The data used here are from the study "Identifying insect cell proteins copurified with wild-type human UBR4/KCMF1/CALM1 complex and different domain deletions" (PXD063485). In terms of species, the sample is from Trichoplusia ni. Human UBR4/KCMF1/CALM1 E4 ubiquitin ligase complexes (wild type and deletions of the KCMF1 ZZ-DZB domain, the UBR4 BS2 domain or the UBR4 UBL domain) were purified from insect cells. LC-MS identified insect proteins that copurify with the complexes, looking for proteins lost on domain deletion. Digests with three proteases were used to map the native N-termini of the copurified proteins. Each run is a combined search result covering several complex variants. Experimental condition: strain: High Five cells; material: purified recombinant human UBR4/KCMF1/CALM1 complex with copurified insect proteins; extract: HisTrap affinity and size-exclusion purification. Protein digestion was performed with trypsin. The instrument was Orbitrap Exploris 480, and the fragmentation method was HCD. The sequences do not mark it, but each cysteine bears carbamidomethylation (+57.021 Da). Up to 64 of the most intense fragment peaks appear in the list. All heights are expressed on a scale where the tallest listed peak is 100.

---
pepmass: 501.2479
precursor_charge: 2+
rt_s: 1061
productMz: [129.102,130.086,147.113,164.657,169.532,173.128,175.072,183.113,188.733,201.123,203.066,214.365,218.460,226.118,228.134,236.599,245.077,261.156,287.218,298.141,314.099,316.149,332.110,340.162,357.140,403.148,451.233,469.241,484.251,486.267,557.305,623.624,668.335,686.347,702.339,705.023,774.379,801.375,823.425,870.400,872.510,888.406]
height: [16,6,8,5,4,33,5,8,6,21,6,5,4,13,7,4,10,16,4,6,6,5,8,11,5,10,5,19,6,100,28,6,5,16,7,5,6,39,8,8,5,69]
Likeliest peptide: ISDEAPQNK 99%
Elemental formula: C41H68N12O17
Calculated mass: 1000.4825 Da
Error: -1.3 ppm
Explained intensity: 83%
From protein: Ataxin-10 (LOC113491816, A0A7E5V937)
Protein's organism: Trichoplusia ni
Precursor neutral mass: 1000.481 Da
Order taken from the database: P6-Q7
Fragment annotation:
129.102 → y1-18
130.086 → y1-17
147.113 → y1
173.128 → a2
175.072 → internal-SD-28
183.113 → b2-18
201.123 → b2
203.066 → internal-SD
226.118 → internal-PQ
245.077 → internal-DE
261.156 → y2
298.141 → b3-18
314.099 → internal-SDE-18
316.149 → b3
332.110 → internal-SDE
340.162 → internal-PQN
403.148 → internal-SDEA
469.241 → y4-17
486.267 → y4
557.305 → y5
668.335 → y6-18
686.347 → y6
801.375 → y7
870.400 → y8-18
888.406 → y8